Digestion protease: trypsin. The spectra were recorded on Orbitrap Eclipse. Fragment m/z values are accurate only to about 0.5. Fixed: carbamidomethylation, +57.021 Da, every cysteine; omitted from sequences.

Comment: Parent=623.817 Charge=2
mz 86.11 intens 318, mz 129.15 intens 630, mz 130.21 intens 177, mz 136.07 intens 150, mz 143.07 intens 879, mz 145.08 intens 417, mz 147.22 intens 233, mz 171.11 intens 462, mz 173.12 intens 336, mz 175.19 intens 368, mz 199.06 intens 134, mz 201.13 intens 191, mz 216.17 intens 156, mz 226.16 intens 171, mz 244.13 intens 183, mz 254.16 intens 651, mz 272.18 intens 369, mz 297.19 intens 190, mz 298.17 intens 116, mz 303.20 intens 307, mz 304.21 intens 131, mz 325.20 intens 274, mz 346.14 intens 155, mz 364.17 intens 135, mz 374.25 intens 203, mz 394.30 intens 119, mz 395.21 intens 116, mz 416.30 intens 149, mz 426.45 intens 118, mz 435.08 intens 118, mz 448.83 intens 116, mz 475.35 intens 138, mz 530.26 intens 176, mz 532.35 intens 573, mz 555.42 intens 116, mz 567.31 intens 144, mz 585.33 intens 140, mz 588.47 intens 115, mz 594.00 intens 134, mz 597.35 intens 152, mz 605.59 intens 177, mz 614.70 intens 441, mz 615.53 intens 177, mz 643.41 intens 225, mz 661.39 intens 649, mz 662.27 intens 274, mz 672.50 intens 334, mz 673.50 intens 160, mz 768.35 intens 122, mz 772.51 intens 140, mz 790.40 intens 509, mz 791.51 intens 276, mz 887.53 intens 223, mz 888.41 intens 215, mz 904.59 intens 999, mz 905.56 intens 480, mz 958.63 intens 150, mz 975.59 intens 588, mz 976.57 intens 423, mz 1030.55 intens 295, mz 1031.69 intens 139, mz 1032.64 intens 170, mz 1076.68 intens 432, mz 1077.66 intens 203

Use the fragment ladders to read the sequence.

The precursor appears at m/z 623.817 with charge 2+; its neutral mass is 1245.619 Da.

Starting from water plus a proton (19.018), the y series reads from the C-terminus:
y1 147.22: +128.20 = K/Q
y? 303.20: +155.98 = a mass that would fit R, or G + V
y? 374.25: +71.05 = A
y? 475.35: +101.10 = T
y? 532.35: +57.00 = G
y? 661.39: +129.04 = E
y? 790.40: +129.01 = E
y? 904.59: +114.19 = N
y? 975.59: +71.00 = A
y? 1076.68: +101.09 = T
Beyond the last y ion, up to the whole peptide (MH+): 169.95 = a mass that would fit A + V, or G + L/I

b-ion ladder, read starting at the N-terminus, from a single proton (1.007):
b2 171.11: +170.10 = a mass that would fit A + V, or G + L/I
b3 272.18: +101.07 = T

Partial sequence: <gap 170.10>TANEEGTA<gap 155.98>(K/Q).

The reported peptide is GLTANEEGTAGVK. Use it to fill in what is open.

The gap of 170.10 is GL, calculated 170.106.
The gap of 155.98 is GV, calculated 156.090.
Its calculated mass is 1245.620 Da, and the precursor gives 1245.619.

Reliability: almost certain, 99%
Ions assigned:
ion	m/z
imm. L/I	86.11
y1-H2O	129.15
a2	143.07
y1	147.22
b2	171.11
a3	244.13
b3-H2O	254.16
b3	272.18
y3	303.20
b4-H2O	325.20
y4	374.25
y5	475.35
y6	532.35
p-H2O^2	614.70
y7-H2O	643.41
y7	661.39
y7 13C	662.27
b8 or y8-H2O	772.51
y8	790.40
y8 13C	791.51
y9	904.59
y9 13C	905.56
y10	975.59
y10 13C	976.57
y11	1076.68
y11 13C	1077.66